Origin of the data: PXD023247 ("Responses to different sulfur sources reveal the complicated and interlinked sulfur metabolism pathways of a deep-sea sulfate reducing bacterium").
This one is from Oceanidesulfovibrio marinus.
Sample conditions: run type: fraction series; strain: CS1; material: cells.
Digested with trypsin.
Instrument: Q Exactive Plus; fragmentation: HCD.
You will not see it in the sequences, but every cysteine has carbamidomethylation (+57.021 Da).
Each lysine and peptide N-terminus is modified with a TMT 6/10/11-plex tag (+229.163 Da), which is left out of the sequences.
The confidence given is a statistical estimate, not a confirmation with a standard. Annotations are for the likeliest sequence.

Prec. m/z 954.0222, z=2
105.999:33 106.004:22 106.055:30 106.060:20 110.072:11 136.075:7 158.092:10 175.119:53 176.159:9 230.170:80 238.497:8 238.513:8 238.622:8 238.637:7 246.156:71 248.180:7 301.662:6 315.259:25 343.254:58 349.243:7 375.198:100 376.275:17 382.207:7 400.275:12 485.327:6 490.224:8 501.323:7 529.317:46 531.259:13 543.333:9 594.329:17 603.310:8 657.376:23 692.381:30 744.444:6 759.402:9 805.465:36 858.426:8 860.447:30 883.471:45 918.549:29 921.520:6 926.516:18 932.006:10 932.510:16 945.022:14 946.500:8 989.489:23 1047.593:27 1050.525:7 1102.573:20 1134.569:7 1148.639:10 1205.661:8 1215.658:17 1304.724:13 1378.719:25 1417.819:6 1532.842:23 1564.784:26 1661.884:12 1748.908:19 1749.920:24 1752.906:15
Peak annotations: [(175.12, "y1+"), (246.16, "y2+"), (375.20, "y3+"), (490.22, "y4+"), (603.31, "y5+"), (759.40, "y7+"), (860.45, "y8+"), (989.49, "y9+"), (1102.57, "y10+"), (1215.66, "y11+"), (1378.72, "y12+"), (1564.78, "y14+"), (343.25, "b1+"), (400.28, "b2+"), (529.32, "b3+"), (692.38, "b4+"), (805.47, "b5+"), (918.55, "b6+"), (1047.59, "b7+"), (1148.64, "b8+"), (1205.66, "b9+"), (1304.72, "b10+"), (1417.82, "b11+"), (1532.84, "b12+"), (1661.88, "b13+"), (158.09, "y1-NH3+"), (315.26, "a1+"), (501.32, "a3+"), (945.02, "precursor-H2O++"), (136.08, "imm(Y)"), (230.17, "whole tag")]
Proposed peptide: LGEYLIETGVLDEAR
Confidence: 99%
Monoisotopic mass: 1906.0250 Da | Precursor mass error: +2.5 ppm | Matched intensity: 65% | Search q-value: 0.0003 | Precursor neutral mass: 1906.030 Da | Order not fixed by the main ion series: none